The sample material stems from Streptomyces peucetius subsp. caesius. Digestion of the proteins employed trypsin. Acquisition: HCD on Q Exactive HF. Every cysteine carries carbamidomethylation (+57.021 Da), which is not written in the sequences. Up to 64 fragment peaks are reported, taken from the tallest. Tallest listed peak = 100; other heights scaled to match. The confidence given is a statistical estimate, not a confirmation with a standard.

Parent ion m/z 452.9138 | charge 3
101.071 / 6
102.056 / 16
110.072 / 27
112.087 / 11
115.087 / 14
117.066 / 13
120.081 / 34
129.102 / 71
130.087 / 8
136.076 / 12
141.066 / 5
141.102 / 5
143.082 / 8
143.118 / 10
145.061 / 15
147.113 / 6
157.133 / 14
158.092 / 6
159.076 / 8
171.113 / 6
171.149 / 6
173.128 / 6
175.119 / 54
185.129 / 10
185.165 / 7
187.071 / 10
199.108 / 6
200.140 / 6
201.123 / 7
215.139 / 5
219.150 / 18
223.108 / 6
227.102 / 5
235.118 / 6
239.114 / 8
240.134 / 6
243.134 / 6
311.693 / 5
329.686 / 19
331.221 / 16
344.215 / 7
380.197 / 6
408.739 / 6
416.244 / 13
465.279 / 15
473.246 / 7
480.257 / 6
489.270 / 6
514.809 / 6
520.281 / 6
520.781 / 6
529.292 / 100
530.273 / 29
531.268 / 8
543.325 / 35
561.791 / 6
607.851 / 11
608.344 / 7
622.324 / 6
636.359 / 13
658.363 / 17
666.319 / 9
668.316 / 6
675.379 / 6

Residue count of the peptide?
The peptide is 12 residues long.

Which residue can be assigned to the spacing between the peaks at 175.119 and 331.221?
The spacing comes out at 156.102. That corresponds to arginine (R), residue mass 156.101.

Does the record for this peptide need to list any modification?
No.

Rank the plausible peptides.
IADPETGLTQRR, probability 99%

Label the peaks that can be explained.
529.292 -> y9 2+ | 175.119 -> y1 | 102.056 -> immonium E | 331.221 -> y2 | 157.133 -> a2 | 416.244 -> y7 2+ | 112.087 -> immonium R-NH3 | 185.129 -> b2 | 158.092 -> y1-NH3 | 622.324 -> y11 2+ | 101.071 -> immonium Q | 520.781 -> y9-NH3 2+

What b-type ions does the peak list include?
b2.

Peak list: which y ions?
y1, y2, y7, y9 and y11.

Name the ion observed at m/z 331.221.
m/z: 331.221 | Ion: y2 | Description: the last 2 residues (RR), charge 1+

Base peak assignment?
The identity of the m/z 529.292 peak is y9 2+: the last 9 residues (PETGLTQRR), charge 2+.